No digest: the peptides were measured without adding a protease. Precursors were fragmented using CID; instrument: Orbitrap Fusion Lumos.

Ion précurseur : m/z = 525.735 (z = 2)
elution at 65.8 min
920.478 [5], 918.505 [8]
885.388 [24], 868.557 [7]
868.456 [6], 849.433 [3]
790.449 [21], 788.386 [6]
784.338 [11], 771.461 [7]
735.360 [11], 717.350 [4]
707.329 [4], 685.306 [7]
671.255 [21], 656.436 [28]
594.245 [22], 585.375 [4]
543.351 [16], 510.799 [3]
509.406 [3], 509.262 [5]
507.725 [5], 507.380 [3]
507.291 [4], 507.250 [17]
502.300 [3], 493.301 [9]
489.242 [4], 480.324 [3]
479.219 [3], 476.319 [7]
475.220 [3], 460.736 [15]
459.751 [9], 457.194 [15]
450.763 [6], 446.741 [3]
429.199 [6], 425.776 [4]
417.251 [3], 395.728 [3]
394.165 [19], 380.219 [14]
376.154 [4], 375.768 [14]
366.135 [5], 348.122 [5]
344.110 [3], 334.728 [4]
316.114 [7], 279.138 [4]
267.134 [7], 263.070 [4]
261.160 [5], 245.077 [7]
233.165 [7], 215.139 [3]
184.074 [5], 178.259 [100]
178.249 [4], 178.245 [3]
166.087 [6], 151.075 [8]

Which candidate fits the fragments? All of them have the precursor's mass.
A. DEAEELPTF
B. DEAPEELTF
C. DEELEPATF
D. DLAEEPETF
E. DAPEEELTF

The peptide is DEAPEELTF (B).

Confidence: 0.99
Fragment annotation:
- 166.087: y1
- 245.077: b2
- 267.134: y2
- 316.114: b3
- 380.219: y3
- 509.262: y4
- 671.255: b6
- 717.350: y6-H2O
- 735.360: y6
- 784.338: b7
- 788.386: y7-H2O
- 885.388: b8
Further peaks fit a co-eluting peptide: KLSTIIDM[Oxidation]L, 2+, precursor 525.30. Ions: y2 279.138, y3 394.165, y4 507.250, b5 543.351, b6 656.436, b7 771.461, b8 918.505